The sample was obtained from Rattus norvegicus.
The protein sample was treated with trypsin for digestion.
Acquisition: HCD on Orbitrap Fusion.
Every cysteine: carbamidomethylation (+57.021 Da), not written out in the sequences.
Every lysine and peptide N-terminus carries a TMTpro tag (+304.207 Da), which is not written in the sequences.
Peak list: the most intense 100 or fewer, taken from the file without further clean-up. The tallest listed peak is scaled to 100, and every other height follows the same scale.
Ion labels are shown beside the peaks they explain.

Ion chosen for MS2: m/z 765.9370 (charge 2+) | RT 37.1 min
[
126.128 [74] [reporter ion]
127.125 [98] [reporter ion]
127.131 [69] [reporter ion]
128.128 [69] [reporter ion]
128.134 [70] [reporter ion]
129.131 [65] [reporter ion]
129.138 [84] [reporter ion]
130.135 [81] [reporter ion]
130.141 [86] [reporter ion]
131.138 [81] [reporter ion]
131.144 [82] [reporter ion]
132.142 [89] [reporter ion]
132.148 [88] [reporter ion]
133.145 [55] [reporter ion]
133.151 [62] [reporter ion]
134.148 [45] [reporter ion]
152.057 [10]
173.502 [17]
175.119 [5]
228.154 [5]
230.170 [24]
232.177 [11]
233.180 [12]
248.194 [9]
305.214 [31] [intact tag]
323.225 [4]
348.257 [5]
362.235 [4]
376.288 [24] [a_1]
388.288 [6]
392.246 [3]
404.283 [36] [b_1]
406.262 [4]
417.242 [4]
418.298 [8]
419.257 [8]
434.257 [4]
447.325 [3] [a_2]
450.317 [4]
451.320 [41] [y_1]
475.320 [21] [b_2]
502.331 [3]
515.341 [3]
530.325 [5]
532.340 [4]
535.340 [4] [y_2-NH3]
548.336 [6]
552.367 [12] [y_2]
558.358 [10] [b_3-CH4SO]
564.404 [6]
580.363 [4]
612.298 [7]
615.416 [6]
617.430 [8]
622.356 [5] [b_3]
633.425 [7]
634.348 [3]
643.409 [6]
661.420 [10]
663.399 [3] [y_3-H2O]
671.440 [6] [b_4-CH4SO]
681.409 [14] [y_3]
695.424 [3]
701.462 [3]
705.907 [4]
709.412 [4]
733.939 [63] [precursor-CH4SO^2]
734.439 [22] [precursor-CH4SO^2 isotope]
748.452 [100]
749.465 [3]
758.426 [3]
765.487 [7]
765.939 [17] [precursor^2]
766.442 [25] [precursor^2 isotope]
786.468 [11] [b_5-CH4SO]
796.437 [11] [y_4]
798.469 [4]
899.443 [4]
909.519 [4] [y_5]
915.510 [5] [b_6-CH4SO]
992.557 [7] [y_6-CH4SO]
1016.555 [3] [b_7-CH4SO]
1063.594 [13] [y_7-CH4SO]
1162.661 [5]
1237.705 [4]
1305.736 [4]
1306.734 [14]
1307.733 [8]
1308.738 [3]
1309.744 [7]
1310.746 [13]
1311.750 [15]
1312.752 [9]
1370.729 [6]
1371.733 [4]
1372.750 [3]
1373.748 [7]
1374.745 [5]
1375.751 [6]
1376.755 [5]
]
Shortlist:
#1 VAM[Oxidation]IDETK | 99%
Modified residues: oxidation on M3 | Molecular formula: C54[13C]14H117N11[15N]4O21S | Calculated mass: 1529.8620 Da | Explained intensity: 77% | Cleavages seen: 7 of 7 | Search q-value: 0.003 | Organism: Rattus norvegicus | Residues whose order the peaks leave open: none